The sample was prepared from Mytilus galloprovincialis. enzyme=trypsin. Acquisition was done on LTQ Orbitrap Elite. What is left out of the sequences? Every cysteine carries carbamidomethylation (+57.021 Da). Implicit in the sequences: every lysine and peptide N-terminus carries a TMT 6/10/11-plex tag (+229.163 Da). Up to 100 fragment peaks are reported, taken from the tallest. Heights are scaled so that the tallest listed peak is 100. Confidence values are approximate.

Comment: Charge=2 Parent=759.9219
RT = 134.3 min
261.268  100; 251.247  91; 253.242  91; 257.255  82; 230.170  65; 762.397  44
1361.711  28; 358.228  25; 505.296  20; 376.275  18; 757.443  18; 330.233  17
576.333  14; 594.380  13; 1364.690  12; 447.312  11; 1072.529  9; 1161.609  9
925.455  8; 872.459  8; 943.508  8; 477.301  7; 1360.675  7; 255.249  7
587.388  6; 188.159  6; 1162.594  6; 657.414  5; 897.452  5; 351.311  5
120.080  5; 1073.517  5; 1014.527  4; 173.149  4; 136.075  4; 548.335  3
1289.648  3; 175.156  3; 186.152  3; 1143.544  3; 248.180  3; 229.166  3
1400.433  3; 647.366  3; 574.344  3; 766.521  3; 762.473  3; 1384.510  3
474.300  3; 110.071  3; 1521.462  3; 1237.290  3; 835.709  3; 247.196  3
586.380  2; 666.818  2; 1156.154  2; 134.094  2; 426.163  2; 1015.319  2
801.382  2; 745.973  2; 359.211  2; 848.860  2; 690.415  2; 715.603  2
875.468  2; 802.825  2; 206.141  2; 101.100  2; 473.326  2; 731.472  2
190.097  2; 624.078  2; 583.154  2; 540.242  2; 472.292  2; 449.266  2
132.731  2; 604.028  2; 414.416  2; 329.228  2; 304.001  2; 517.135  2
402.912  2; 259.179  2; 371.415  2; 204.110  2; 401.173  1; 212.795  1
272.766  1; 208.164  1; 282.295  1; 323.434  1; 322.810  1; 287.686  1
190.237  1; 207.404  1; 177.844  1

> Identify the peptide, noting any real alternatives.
{"QFAADYFAK": "99%"}

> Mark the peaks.
120.08 (imm(F)), 136.08 (imm(Y)), 230.17 (cleaved tag), 330.23 (a1), 358.23 (b1), 376.28 (y1), 426.16 (internal-DYF), 447.31 (y2), 477.30 (a2), 505.30 (b2), 548.34 (a3), 576.33 (b3), 594.38 (y3), 647.37 (b4), 757.44 (y4), 762.40 (b5), 925.46 (b6), 943.51 (y6), 1072.53 (b7), 1161.61 (y8)

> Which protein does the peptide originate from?
cAMP-dependent protein kinase type II regulatory subunit (MGAL_10B090959, A0A8B6D8K5), residues 30 to 38.